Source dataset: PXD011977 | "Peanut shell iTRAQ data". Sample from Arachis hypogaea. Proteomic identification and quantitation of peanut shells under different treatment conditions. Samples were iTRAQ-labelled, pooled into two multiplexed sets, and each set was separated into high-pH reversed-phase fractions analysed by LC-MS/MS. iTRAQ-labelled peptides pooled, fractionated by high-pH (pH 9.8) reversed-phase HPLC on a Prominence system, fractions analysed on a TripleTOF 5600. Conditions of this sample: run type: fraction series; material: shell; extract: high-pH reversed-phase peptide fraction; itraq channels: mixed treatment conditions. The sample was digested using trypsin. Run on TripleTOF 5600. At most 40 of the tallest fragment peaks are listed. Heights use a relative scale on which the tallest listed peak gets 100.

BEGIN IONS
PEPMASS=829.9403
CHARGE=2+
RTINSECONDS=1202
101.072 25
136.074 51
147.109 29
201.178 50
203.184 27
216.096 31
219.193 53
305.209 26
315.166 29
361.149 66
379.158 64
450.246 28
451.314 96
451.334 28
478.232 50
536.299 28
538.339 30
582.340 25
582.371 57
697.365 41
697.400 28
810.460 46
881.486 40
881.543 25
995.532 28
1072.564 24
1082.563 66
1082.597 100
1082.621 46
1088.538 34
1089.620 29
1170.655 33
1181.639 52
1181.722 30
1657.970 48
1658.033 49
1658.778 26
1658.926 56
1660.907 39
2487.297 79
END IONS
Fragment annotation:
| m/z | ion |
|---|---|
| 451.314 | y1 |
| 1082.563 | y7 |
| 361.149 | b3-H2O |
| 379.158 | b3 |
| 1181.639 | y8 |
| 136.074 | immonium Y |
| 478.232 | b4 |
| 810.460 | y4 |
| 881.486 | y5 |
| 315.166 | int(SQV) |
| 995.532 | y6 |
| 305.209 | intact tag |
| 101.072 | immonium Q |
Best match: YSQVVSNALDMK(+304.21) - confident
Modifications: an iTRAQ 8-plex tag on K12; Molecular formula: C65[13C]7H119N18[15N]O23S; Cleavages seen: 7 of 11; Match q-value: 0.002; Order not shown by the fragments: Y1-Q3, L9-M11